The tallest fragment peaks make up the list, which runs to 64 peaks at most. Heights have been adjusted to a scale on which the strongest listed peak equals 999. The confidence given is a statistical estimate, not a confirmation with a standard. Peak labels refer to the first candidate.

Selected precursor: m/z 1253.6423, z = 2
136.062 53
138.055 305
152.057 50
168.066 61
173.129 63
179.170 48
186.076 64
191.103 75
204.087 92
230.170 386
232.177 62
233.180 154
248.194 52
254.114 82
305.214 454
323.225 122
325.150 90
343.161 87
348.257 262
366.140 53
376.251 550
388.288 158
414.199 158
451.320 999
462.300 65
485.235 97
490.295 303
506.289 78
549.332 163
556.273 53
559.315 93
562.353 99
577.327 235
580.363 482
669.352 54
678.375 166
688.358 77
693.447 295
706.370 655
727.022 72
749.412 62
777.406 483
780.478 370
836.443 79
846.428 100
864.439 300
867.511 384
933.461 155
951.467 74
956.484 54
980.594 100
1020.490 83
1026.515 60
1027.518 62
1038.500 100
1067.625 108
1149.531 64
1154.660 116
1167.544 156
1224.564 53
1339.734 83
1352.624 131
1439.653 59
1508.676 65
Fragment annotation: 451.320: y1 | 580.363: y2 | 693.447: y3 | 780.478: y4 | 867.511: y5 | 980.594: y6 | 1067.625: y7 | 1154.660: y8 | 1339.734: y10 | 376.251: b1 | 490.295: b2 | 577.327: b3 | 706.370: b4 | 777.406: b5 | 864.439: b6 | 951.467: b7 | 1038.500: b8 | 1167.544: b9 | 1224.564: b10 | 1352.624: b11 | 1439.653: b12 | 562.353: y2-H2O | 956.484: y16-H2O++ | 559.315: b3-H2O | 688.358: b4-H2O | 846.428: b6-H2O | 933.461: b7-H2O | 1020.490: b8-H2O | 1149.531: b9-H2O | 1508.676: b13-H2O | 348.257: a1 | 462.300: a2 | 549.332: a3 | 678.375: a4 | 749.412: a5 | 836.443: a6 | 305.214: intact tag
Potential peptides:
#1 (tmtpro)-ANSEASSSEGQSSLSSLEK(tmtpro) [99%]
Formula: C90[13C]14H174N24[15N]4O42; Precursor error: +0.4 ppm; Bond coverage: 18 of 18; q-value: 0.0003; Organism: Mus musculus; Observed mass: 2505.270 Da; Order not fixed by the main ion series: none

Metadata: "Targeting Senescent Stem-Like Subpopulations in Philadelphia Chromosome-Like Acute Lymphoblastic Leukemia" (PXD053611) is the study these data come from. Sample: Mus musculus. Sample conditions: run type: fraction series; material: leukemia cells from xenograft; health: CRLF2-rearranged Ph-like B-cell acute lymphoblastic leukemia; treatment: ruxolitinib in vivo; extract: TiO2 phosphopeptide enrichment; mixed channels: ruxolitinib 0, 3, 7, 28, 56 days in two xenograft models; fraction: 20. enzyme=trypsin. The spectra come from Q Exactive HF, and fragmentation was by HCD.